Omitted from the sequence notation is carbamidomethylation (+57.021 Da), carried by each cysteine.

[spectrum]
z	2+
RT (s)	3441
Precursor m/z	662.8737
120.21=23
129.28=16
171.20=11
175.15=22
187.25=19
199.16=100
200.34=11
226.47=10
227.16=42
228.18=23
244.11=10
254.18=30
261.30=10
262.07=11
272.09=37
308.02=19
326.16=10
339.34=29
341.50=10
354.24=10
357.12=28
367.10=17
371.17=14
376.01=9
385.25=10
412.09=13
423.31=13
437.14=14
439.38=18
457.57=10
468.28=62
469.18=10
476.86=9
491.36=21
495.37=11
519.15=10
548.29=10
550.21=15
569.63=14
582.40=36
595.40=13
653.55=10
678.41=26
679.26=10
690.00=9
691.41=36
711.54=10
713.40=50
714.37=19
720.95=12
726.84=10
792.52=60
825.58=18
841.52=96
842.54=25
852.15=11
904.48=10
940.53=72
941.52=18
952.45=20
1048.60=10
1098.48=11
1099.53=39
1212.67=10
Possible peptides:
1. LGTLVQMNPPVR, 0.99
Elemental formula: C58H101N17O16S
Bond coverage: 9 of 11
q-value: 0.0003
Fragment assignments:
mz,ion
171.20,b2
175.15,y1
244.11,a3
254.18,b3-H2O
272.09,b3
354.24,y3-NH3
371.17,y3
385.25,b4
468.28,y4
469.18,y4 isotope
582.40,y5
595.40,b6-NH3
713.40,y6
714.37,y6 isotope
841.52,y7
842.54,y7 isotope
940.53,y8
941.52,y8 isotope

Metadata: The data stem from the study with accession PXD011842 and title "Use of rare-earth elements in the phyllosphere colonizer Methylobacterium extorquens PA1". The specimen is from Methylorubrum extorquens PA1. Experimental condition: strain: PA1; material: bacterial cells. Proteolytic enzyme: trypsin. Note that the data were acquired on Orbitrap Fusion with HCD fragmentation. Fragment tolerance: 0.5 m/z.